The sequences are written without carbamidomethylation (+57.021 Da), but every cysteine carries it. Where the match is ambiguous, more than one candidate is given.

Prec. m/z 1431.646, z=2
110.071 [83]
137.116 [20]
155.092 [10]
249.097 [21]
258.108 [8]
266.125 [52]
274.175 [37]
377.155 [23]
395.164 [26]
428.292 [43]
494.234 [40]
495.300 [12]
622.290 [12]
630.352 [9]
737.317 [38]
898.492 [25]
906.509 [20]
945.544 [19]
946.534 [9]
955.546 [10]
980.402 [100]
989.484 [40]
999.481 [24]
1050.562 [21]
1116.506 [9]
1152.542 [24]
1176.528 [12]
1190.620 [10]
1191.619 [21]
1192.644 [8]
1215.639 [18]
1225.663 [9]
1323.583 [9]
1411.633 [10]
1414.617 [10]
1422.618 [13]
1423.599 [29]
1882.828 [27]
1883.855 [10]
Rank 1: HQEVQDQDPVFQGSDSSGYQSDHK[Label:13C(6)15N(2)]K[Label:13C(6)15N(2)]
Conf.: 99%
Close rivals: -
Intensity explained: 63%
Source protein: DNA-directed RNA polymerase I subunit RPA43 (POLR1F, Q3B726)
Location: 284-308
Species: Homo sapiens
Measured neutral mass: 2861.277 Da
Residues whose order the peaks leave open: H1-Q2, Q7-D8, P9-V10, G13-D15, S16-Q20, S21-D22, H23-K25
Peak labels:
110.071 [83] = H immonium
137.116 [20] = y1-H2O+
155.092 [10] = none
249.097 [21] = b2-NH3+
258.108 [8] = internal QE
266.125 [52] = b2+
274.175 [37] = internal HK[Label:13C(6)15N(2)]
377.155 [23] = b3-H2O+
395.164 [26] = b3+
428.292 [43] = y3+
494.234 [40] = b4+
495.300 [12] = none
622.290 [12] = b5+
630.352 [9] = y5+
737.317 [38] = b6+
898.492 [25] = none
906.509 [20] = none
945.544 [19] = none
946.534 [9] = none
955.546 [10] = none
980.402 [100] = b8+
989.484 [40] = none
999.481 [24] = none
1050.562 [21] = none
1116.506 [9] = none
1152.542 [24] = y10+
1176.528 [12] = b10+
1190.620 [10] = none
1191.619 [21] = none
1192.644 [8] = none
1215.639 [18] = none
1225.663 [9] = none
1323.583 [9] = b11+
1411.633 [10] = y13+
1414.617 [10] = none
1422.618 [13] = precursor-H2O++
1423.599 [29] = none
1882.828 [27] = none
1883.855 [10] = none

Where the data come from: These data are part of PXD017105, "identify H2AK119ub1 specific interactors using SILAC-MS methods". Sample from Homo sapiens. Sample conditions: strain: HEK293T; material: nuclear extract pull-down; extract: mononucleosome pull-down, in-gel digest; bait: H2AK119ub1 mononucleosome and unmodified H2A mononucleosome mixed. Enzymatic digestion was performed using trypsin. Acquisition: HCD on Q Exactive.